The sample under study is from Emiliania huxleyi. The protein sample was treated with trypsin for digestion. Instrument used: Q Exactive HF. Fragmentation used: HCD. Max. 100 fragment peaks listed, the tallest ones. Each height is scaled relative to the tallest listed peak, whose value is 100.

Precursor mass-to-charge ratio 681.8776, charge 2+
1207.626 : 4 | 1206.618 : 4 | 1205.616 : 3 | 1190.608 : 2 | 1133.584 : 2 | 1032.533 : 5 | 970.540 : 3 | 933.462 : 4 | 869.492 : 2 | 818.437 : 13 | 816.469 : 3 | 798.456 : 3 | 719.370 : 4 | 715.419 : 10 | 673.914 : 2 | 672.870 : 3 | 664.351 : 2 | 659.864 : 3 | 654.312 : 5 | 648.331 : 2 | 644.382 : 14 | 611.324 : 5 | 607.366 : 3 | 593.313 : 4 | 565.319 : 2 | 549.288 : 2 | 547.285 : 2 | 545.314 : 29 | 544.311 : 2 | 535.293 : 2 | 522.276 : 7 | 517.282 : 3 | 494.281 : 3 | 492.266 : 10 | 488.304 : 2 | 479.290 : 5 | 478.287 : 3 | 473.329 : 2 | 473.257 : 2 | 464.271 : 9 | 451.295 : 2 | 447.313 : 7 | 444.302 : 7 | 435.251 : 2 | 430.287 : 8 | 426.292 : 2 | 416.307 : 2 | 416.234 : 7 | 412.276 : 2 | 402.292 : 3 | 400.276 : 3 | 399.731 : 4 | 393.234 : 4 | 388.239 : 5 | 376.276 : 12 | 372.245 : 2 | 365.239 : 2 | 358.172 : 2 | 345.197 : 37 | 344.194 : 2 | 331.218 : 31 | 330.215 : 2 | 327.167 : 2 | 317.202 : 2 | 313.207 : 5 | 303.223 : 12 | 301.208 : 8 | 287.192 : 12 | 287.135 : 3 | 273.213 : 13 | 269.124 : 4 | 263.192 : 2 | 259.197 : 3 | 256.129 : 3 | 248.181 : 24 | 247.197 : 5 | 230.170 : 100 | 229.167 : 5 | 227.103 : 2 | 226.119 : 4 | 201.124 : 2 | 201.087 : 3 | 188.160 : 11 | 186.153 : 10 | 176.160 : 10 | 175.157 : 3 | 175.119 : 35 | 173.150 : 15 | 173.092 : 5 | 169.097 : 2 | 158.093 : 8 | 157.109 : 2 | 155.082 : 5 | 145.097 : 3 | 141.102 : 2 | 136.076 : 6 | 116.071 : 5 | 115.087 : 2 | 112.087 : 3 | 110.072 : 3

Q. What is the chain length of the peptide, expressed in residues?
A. Length: 11 residues.

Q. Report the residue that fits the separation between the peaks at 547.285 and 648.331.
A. Observed 101.046, residue mass 101.048, matched to threonine (T).

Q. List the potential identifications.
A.
#1 (+229.16)-TVDVATATAER 0.99

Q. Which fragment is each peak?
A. 175.12 y1, 547.29 y5, 648.33 y6, 719.37 y7, 818.44 y8, 933.46 y9, 1032.53 y10, 331.22 b1, 430.29 b2, 545.31 b3, 644.38 b4, 715.42 b5, 816.47 b6, 157.11 y1-H2O, 158.09 y1-NH3, 287.14 y2-NH3, 358.17 y3-NH3, 412.28 b2-H2O, 798.46 b6-H2O, 869.49 b7-H2O, 970.54 b8-H2O, 303.22 a1, 402.29 a2, 672.87 precursor-H2O++, 112.09 imm(R-NH3), 230.17 whole tag

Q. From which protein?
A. Choice-of-anchor I domain-containing protein (EMIHUDRAFT_469213, R1EQL5), residues 280 to 290 (shared; other genes: 1).

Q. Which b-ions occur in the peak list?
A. b1, b2, b3, b4, b5 and b6.